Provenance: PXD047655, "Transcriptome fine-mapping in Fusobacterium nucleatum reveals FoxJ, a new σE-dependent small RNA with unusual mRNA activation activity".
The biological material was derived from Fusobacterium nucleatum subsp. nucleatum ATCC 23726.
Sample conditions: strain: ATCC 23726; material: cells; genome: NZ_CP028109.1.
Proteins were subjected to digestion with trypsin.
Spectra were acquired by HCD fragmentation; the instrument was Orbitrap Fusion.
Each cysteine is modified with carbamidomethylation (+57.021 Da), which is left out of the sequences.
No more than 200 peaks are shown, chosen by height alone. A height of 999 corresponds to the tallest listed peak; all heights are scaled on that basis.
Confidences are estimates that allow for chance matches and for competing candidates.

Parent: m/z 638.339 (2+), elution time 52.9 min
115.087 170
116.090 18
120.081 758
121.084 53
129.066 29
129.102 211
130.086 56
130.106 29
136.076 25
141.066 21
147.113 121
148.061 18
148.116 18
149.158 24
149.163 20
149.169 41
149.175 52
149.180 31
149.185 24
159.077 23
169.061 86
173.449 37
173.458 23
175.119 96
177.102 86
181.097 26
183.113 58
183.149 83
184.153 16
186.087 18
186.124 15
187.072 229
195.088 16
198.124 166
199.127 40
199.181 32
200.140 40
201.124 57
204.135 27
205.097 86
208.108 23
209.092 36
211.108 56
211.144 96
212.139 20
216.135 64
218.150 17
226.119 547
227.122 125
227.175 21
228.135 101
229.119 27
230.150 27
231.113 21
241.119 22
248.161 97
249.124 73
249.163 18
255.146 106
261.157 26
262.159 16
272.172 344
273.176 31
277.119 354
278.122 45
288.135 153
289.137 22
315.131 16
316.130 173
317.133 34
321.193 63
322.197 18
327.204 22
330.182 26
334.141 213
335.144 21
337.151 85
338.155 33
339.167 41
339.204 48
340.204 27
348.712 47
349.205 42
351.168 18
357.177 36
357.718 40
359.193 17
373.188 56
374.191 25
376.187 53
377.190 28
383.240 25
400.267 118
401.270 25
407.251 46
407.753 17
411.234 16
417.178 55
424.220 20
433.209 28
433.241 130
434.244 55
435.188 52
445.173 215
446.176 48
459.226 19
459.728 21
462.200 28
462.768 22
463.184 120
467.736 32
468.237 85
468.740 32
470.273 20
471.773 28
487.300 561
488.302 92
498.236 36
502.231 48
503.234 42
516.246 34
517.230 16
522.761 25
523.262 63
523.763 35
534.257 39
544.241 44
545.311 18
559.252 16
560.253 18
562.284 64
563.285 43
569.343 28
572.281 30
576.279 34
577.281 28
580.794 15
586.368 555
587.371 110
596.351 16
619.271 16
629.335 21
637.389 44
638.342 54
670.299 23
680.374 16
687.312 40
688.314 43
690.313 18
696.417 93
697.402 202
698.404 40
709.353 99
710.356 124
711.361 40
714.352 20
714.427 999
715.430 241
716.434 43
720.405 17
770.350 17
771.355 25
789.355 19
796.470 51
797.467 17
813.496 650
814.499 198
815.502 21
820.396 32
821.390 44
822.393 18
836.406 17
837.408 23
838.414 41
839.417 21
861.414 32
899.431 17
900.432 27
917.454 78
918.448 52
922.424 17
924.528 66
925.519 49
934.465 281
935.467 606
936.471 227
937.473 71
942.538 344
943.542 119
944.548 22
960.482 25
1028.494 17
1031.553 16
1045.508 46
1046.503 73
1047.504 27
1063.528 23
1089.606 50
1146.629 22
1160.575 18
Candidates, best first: {"EGFEVQVSKPR": "99%"}
Mods: none
Calculated mass: 1274.6619 Da
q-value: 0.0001
Protein's organism: Fusobacterium nucleatum
Observed mass: 1274.663 Da
Fragment assignments: 175.119 = y1 +R | 272.172 = y2 +P | 400.267 = y3 +K | 487.300 = y4 +S | 586.368 = y5 +V | 714.427 = y6 +Q | 357.718 = y6^2 | 813.496 = y7 +V | 407.251 = y7^2 | 942.538 = y8 +E | 471.773 = y8^2 | 1089.606 = y9 +F | 545.311 = y9^2 | 1146.629 = y10 +G | 187.072 = b2 +EG | 334.141 = b3 +F | 463.184 = b4 +E | 690.313 = b6 +VQ | 255.146 = y2-NH3 | 383.240 = y3-NH3 | 470.273 = y4-NH3 | 569.343 = y5-NH3 | 696.417 = y6-H2O | 697.402 = y6-NH3 | 348.712 = y6-H2O^2 | 349.205 = y6-NH3^2 | 796.470 = y7-NH3 | 924.528 = y8-H2O | 925.519 = y8-NH3 | 462.768 = y8-H2O^2 | 169.061 = b2-H2O | 316.130 = b3-H2O | 445.173 = b4-H2O | 544.241 = b5-H2O | 159.077 = a2 | 435.188 = a4 | 629.335 = precursor-H2O^2 | 638.342 = precursor^2 | 177.102 = int. GF-CO | 198.124 = int. SK-H2O | 200.140 = int. VQ-CO | 201.124 = int. EV-CO | 205.097 = int. GF | 211.108 = int. EV-H2O | 216.135 = int. SK | 228.135 = int. VQ | 229.119 = int. EV | 249.124 = int. FE-CO | 277.119 = int. FE | 327.204 = int. VQV | 339.167 = int. EVQ-H2O | 357.177 = int. EVQ | 376.187 = int. FEV | 433.209 = int. GFEV | 120.081 = imm. F | 121.084 = imm. F 13C | 199.127 = int. SK-H2O 13C | 273.176 = y2 13C | 278.122 = int. FE 13C | 317.133 = b3-H2O 13C | 335.144 = b3 13C | 377.190 = int. FEV 13C | 401.270 = y3 13C | 407.753 = y7^2 13C | 446.176 = b4-H2O 13C | 488.302 = y4 13C | 587.371 = y5 13C | 698.404 = y6-NH3 13C | 715.430 = y6 13C | 716.434 = y6 13C2 | 797.467 = y7-NH3 13C | 814.499 = y7 13C | 815.502 = y7 13C2 | 943.542 = y8 13C | 944.548 = y8 13C2
Probable second peptide in the scan: IPQPQFEGQTK, 2+, precursor 636.83. Ions: 147.113 = y1 | 211.144 = b2 | 248.161 = y2 | 339.204 = b3 | 433.241 = y4 | 562.284 = y5 | 709.353 = y6 | 837.408 = y7 | 934.465 = y8